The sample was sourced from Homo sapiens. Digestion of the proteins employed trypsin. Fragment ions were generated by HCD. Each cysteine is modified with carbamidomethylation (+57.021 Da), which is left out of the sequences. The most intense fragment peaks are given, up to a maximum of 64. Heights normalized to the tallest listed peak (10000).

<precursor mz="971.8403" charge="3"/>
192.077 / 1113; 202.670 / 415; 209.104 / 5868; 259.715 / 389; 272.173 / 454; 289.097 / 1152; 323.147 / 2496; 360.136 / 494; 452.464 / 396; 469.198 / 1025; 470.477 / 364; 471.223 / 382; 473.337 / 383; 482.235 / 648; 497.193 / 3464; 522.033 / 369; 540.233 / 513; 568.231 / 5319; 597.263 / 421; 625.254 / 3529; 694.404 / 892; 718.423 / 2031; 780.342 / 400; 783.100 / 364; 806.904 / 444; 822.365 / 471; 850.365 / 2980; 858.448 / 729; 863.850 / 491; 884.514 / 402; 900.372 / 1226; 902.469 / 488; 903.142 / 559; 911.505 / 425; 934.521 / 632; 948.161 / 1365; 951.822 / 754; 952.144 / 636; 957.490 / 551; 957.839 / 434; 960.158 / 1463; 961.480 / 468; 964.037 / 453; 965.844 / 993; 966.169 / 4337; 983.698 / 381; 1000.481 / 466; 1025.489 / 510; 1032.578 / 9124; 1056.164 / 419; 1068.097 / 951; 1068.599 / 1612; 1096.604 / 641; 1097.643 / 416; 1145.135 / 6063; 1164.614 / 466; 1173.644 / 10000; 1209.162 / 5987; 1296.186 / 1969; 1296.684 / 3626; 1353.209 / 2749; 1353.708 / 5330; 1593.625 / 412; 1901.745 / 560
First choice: [Carbamyl]-AHNMAGPGAPVTTTEPVTVQEILQRPR
Confidence: 90%
Modifications: carbamylation on the N-terminus; Elemental formula: C124H205N39O40S; Explained intensity: 57%; Taxon: Homo sapiens; Neutral mass: 2912.499 Da
Peak labels: {"272.173": "y2", "469.198": "a4", "497.193": "b4", "540.233": "a5", "568.231": "b5", "625.254": "b6", "718.423": "y12++", "822.365": "a9", "850.365": "b9", "934.521": "y16++", "965.844": "p-H2O+++", "966.169": "p-NH3+++", "1032.578": "y18++", "1068.097": "y19++", "1068.599": "y19++ isotope", "1096.604": "y20++", "1145.135": "y21++", "1173.644": "y22++", "1209.162": "y23++"}